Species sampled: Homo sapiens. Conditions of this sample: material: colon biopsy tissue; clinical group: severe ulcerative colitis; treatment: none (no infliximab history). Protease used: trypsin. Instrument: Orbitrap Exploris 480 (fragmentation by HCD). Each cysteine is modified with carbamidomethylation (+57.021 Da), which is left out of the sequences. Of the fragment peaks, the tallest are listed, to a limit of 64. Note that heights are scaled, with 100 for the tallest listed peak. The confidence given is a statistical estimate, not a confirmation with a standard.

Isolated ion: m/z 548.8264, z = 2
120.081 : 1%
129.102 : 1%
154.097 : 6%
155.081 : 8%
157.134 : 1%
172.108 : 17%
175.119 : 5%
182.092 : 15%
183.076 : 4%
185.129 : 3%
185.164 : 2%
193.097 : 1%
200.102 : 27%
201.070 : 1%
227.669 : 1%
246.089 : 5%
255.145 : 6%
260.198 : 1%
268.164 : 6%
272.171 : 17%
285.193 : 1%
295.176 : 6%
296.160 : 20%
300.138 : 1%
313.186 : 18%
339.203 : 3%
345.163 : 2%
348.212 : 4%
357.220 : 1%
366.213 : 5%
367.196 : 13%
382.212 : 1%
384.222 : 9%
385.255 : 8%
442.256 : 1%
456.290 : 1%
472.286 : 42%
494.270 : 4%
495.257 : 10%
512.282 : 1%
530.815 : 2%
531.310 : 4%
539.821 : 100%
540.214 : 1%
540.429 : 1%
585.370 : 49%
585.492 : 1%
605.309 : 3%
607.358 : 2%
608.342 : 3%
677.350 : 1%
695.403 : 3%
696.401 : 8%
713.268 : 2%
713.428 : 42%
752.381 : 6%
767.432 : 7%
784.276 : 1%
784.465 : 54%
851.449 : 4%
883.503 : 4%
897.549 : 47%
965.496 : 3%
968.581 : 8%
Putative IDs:
* QALAQISLPR [secure, 99%]
Modified residues: none | Molecular formula: C48H85N15O14 | Cleavages seen: 9 of 9 | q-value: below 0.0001 | Organism: Homo sapiens | Residues the ladder does not order: none
Ion assignments:
precursor-H2O 2+	539.821
y7	784.465
y5	585.370
y8	897.549
y4	472.286
y6	713.428
b2	200.102
b3-NH3	296.160
b3	313.186
y2	272.171
a2	172.108
b2-H2O	182.092
b4-NH3	367.196
b5-NH3	495.257
b4	384.222
y9	968.581
y6-NH3	696.401
y3	385.255
y7-NH3	767.432
y2-NH3	255.145
b3-H2O	295.176
b4-H2O	366.213
y1	175.119
y6-H2O 2+	348.212
b2-NH3	183.076
b5-H2O	494.270
b6-NH3	608.342
internal-AL	185.129
b6-H2O	607.358
internal-AL-CO	157.134
a3	285.193
b5	512.282
y6 2+	357.220
Further peaks fit a co-eluting peptide: MNVFDTELK [z=2] - b2 246.089, y2 260.198, y5 605.309, y6 752.381, y7 851.449, y8 965.496